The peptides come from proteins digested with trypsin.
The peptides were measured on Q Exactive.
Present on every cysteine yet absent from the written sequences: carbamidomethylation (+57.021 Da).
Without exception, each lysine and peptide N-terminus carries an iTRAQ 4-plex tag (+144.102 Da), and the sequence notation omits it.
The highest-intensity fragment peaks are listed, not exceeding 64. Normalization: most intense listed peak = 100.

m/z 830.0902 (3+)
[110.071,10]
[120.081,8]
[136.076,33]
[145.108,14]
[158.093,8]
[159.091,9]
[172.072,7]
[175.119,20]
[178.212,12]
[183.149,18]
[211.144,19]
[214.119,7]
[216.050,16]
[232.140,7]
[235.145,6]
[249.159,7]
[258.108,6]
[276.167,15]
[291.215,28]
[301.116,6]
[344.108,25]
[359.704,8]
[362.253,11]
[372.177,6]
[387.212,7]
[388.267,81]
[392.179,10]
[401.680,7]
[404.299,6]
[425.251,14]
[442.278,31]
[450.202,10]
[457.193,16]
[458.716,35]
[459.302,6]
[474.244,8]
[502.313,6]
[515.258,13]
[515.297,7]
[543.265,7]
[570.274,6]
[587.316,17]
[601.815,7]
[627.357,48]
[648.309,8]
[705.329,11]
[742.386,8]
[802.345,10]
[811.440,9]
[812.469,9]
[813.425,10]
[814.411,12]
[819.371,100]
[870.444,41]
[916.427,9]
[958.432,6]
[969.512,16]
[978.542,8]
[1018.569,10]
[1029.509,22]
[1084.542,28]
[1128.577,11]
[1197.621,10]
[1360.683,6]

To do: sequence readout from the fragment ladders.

In neutral form, the 3+ precursor at m/z 830.0902 has a mass of 2487.249 Da.

Take water plus a proton (19.018) as the start and read the y series from the C-terminus:
y1 175.119: +156.101 = R
y2 232.140: +57.021 = G
y4 442.278: +210.138 = possibly L/I + P
y6 627.357: +185.079 = possibly A + N, or G + Q
y7 742.386: +115.029 = D
y8 813.425: +71.039 = A
y9 870.444: +57.019 = G
y10 969.512: +99.068 = V
y11 1084.542: +115.030 = D
y12 1197.621: +113.079 = L/I
y13 1360.683: +163.062 = Y
From the final y ion to the whole peptide (MH+): 1127.57 = residues left unassigned

The b-ion series, read from the N-terminus, with a start of 1.007 (one proton):
b? 387.212: +386.205 = possibly N + Q, after taking off the terminal +144.10
b? 474.244: +87.032 = S
b? 648.309: +174.065 = a mass that would fit S + S
b? 705.329: +57.020 = G
b? 819.371: +114.042 = N
b? 916.427: +97.056 = P
b? 1029.509: +113.082 = L/I
b? 1128.577: +99.068 = V

Together the steps give [386.205]S[174.065]GNPLVYLDVGAD[185.079][210.138]GR, with each open stretch written as its mass. L stands for leucine or isoleucine, which have the same mass.

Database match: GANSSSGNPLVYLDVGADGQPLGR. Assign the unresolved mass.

386.205 Da is [iTRAQ4plex]-GAN, whose residues add up to 386.204.
174.065 Da is SS, whose residues add up to 174.064.
185.079 Da is GQ, whose residues add up to 185.080.
210.138 Da is PL, whose residues add up to 210.137.
The whole peptide comes to 2487.248 Da, against 2487.249 measured.

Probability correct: 99%
Explained peaks:
136.076 → imm. Y
145.108 → whole tag
158.093 → y1-17
172.072 → internal GN
175.119 → y1
183.149 → internal PL-28
211.144 → internal PL
232.140 → y2
301.116 → internal DGQ
387.212 → b3
392.179 → internal YLD
425.251 → y4-17
442.278 → y4
474.244 → b4
543.265 → b5-18
627.357 → y6
648.309 → b6
705.329 → b7
742.386 → y7
802.345 → b8-17
813.425 → y8
819.371 → b8
870.444 → y9
916.427 → b9
969.512 → y10
1029.509 → b10
1084.542 → y11
1128.577 → b11
1197.621 → y12
1360.683 → y13